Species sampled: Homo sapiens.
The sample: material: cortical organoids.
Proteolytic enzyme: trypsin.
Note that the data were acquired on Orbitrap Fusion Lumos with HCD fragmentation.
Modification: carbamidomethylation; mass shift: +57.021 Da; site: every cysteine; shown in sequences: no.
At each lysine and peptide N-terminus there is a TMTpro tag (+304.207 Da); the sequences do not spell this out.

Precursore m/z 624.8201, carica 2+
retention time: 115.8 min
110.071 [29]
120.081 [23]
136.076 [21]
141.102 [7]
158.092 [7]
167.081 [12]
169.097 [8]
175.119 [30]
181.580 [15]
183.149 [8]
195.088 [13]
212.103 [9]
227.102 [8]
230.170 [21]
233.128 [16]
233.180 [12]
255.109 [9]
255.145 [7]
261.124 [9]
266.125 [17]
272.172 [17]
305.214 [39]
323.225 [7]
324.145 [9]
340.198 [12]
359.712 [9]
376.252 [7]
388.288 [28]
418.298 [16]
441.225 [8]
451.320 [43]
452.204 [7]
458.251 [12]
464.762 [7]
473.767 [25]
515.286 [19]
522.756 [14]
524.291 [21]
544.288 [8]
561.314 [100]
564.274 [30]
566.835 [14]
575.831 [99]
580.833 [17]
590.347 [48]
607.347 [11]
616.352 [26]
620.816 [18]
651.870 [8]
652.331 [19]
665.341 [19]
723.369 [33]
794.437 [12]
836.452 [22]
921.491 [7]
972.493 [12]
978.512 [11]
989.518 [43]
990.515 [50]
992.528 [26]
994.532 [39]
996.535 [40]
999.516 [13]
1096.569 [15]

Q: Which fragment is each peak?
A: imm. F at 120.081 | y1-NH3 at 158.092 | y1 at 175.119 | tag ion at 305.214 | b1 at 418.298 | y5-H3PO4 at 561.314 | p-H3PO4++ at 575.831 | b3 at 590.347 | b5 at 794.437

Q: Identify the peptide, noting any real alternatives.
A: LGDFGLS[+79.9663]R (prob. 98%)

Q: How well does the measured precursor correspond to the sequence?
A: Computed m/z 624.8191, giving +1.6 ppm error.

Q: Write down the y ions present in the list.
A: y1.

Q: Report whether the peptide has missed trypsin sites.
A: No site was missed.

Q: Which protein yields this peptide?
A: Focal adhesion kinase 1 (PTK2, Q05397), residues 562 to 569; the same sequence is also encoded elsewhere (other genes: 1).